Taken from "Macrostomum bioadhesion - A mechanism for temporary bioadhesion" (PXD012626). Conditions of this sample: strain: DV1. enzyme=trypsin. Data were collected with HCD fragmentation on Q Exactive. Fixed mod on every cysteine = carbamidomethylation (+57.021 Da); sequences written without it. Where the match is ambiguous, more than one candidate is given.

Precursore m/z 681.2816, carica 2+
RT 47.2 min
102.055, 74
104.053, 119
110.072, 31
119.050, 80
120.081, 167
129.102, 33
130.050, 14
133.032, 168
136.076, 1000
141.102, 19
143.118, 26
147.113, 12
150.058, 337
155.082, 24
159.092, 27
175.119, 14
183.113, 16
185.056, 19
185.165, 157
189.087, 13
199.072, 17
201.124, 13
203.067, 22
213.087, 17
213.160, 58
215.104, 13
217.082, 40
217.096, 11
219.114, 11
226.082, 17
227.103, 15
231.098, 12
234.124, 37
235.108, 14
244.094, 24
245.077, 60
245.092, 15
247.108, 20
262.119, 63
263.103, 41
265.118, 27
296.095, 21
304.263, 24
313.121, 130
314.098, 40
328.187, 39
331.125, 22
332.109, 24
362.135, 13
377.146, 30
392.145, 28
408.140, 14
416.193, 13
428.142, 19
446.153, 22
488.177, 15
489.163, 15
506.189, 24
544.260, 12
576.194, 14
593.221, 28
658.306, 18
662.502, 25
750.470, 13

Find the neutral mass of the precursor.
With 1.00728 as the proton mass, (m/z − 1.00728) × 2 = 1360.549 Da.

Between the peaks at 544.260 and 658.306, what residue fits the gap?
Taking the difference yields 114.046, in agreement with asparagine (N), residue mass 114.043.

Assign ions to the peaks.
150.058 -> y1 +M, 313.121 -> y2 +Y, 213.160 -> b2 +LV, 328.187 -> b3 +D, 544.260 -> b5 +SE, 658.306 -> b6 +N, 185.165 -> a2, 185.056 -> int(DS-H2O), 189.087 -> int(SE-CO), 199.072 -> int(SE-H2O), 203.067 -> int(DS), 215.104 -> int(VD), 217.082 -> int(SE), 226.082 -> int(EN-H2O), 234.124 -> int(NF-CO), 235.108 -> int(FD-CO), 244.094 -> int(EN), 245.077 -> int(DE), 262.119 -> int(NF), 263.103 -> int(FD), 314.098 -> int(DSE-H2O), 331.125 -> int(SEN), 332.109 -> int(DSE), 377.146 -> int(NFD), 392.145 -> int(FDE), 408.140 -> int(DEY), 446.153 -> int(DSEN), 506.189 -> int(ENFD), 102.055 -> imm(E), 104.053 -> imm(M), 120.081 -> imm(F), 136.076 -> imm(Y)

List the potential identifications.
#1 LVDSENFDEYM (0.99)

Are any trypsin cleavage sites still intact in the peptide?
No missed cleavages.

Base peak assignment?
The identity of the m/z 136.076 peak is imm(Y): the immonium ion of tyrosine.

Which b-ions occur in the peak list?
b2, b3, b5 and b6.